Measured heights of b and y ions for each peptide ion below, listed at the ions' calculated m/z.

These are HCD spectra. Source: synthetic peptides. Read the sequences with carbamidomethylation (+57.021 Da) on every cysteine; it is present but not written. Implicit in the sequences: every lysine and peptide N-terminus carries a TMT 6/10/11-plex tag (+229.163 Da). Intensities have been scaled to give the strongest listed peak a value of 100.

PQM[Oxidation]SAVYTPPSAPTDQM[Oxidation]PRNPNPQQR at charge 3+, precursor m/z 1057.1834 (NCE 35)
175.119	50	y1+
303.178	8	y2+
455.282	42	b2+
528.289	42	y4+
553.794	42	y9++
602.317	17	b3+
689.349	8	b4+
691.341	100	y11++
739.385	58	y6+
760.386	33	b5+
847.905	8	y14++
853.427	33	y7+
859.455	50	b6+
1022.518	42	b7+
1023.992	42	y18++
1074.516	8	y19++
1106.581	17	y9+
1123.566	75	b8+
1156.048	8	y20++
1317.671	33	b10+
1358.134	8	y24++
1475.740	17	b12+

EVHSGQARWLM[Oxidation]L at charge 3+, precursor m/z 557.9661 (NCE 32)
132.102	20	y1+
279.137	27	y2+
298.174	100	b3++
341.690	48	b4++
359.213	27	b1+
370.200	21	b5++
392.221	3	y3+
434.230	27	b6++
458.281	79	b2+
469.748	10	b7++
539.279	13	y9++
547.799	28	b8++
595.340	30	b3+
607.809	3	y10++
640.839	35	b9++
697.381	87	b10++
734.402	6	y5+
739.394	15	b5+
770.898	32	b11++
805.439	14	y6+
933.497	8	y7+
990.519	15	y8+
1077.551	21	y9+

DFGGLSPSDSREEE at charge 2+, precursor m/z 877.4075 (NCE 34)
148.060	3	y1+
345.197	49	b1+
492.266	13	b2+
549.287	11	b3+
562.247	3	y4+
606.308	22	b4+
649.279	100	y5+
674.838	8	b11++
719.393	28	b5+
739.360	5	b12++
764.306	2	y6+
803.881	9	b13++
806.425	38	b6+
851.338	1	y7+
948.391	12	y8+
990.509	3	b8+
1035.422	8	y9+
1105.536	26	b9+
1148.507	2	y10+
1192.568	2	b10+
1205.528	4	y11+
1262.550	8	y12+
1409.618	16	y13+

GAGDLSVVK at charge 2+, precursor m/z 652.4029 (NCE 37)
287.192	16	b1+
358.229	14	b2+
376.276	59	y1+
415.250	8	b3+
475.344	36	y2+
530.277	100	b4+
574.413	13	y3+
643.361	25	b5+
661.445	24	y4+
730.393	50	b6+
774.529	38	y5+
829.462	41	b7+
889.556	4	y6+
928.530	29	b8+
946.577	16	y7+
1017.614	6	y8+

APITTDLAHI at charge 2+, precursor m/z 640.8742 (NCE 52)
132.102	1	y1+
269.161	33	y2+
301.207	100	b1+
340.198	3	y3+
398.260	21	b2+
511.344	31	b3+
612.392	10	b4+
713.440	3	b5+
828.466	34	b6+

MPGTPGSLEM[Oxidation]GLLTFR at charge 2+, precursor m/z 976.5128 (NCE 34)
175.119	8	y1+
322.187	4	y2+
361.211	100	b1+
423.235	3	y3+
458.263	3	b2+
515.285	5	b3+
536.319	3	y4+
616.333	24	b4+
649.403	1	y5+
668.850	5	y12++
706.425	5	y6+
796.411	5	y15++
853.460	3	y7+
857.439	3	b7+
970.523	3	b8+
982.503	1	y8+
1099.566	4	b9+
1182.619	1	y10+
1239.640	1	y11+
1336.693	5	y12+
1529.791	9	b13+
1591.815	8	y15+

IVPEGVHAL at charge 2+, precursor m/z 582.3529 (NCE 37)
132.102	2	y1+
203.139	3	y2+
340.198	29	y3+
343.254	23	b1+
442.323	64	b2+
481.287	40	b7++
496.288	2	y5+
516.806	10	b8++
668.418	11	b4+
722.383	5	y7+
725.440	69	b5+
821.452	1	y8+
824.508	100	b6+

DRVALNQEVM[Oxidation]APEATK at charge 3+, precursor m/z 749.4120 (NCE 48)
251.153	30	b2++
300.687	5	b3++
336.206	17	b4++
345.197	33	b1+
376.276	95	y1+
387.732	5	y5++
392.748	11	b5++
449.769	61	b6++
477.323	65	y2+
496.768	1	y7++
501.298	20	b2+
513.798	82	b7++
548.361	73	y3+
578.320	100	b8++
600.367	5	b3+
627.854	13	b9++
671.404	10	b4+
677.403	31	y4+
774.456	40	y5+
784.488	11	b5+
845.493	8	y6+
898.531	27	b6+
992.528	1	y7+
1026.589	9	b7+
1155.632	14	b8+
1254.700	1	b9+

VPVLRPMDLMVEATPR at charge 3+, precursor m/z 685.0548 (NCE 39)
175.119	17	y1+
272.172	22	y2+
329.239	100	b1+
373.219	4	y3+
397.776	31	b5++
426.291	2	b2+
444.257	37	y4+
511.823	2	b7++
525.360	28	b3+
569.336	52	b8++
573.299	10	y5+
625.878	9	b9++
630.310	2	y11++
638.444	11	b4+
672.367	12	y6+
691.398	18	b10++
708.360	1	y12++
740.933	14	b11++
764.902	2	y13++
803.408	11	y7+
805.454	24	b12++
840.973	14	b13++
862.963	52	y15++
891.496	4	b14++
916.492	29	y8+
940.023	3	b15++
1031.519	7	y9+
1162.559	2	y10+
1259.612	22	y11+

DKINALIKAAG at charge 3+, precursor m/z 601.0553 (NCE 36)
147.076	1	y2+
345.197	31	b1+
351.731	32	b2++
408.273	28	b3++
465.295	73	b4++
500.813	82	b5++
557.355	100	b6++
575.371	47	y4+
613.897	39	b7++
688.456	28	y5+
702.455	2	b2+
728.984	20	y10++
792.526	2	b8++
801.540	13	y6+
872.577	9	y7+
929.582	3	b4+
986.620	9	y8+
1000.619	4	b5+
1099.704	3	y9+
1113.703	6	b6+
1226.787	5	b7+

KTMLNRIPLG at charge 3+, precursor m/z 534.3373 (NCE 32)
189.123	6	y2+
286.176	100	y3+
294.218	47	b1++
344.742	28	b2++
399.260	9	y4+
410.262	74	b3++
466.804	60	b4++
523.825	45	b5++
555.361	4	y5+
587.428	4	b1+
601.876	32	b6++
658.418	13	b7++
669.404	15	y6+
782.488	21	y7+
913.529	11	y8+
1014.576	21	y9+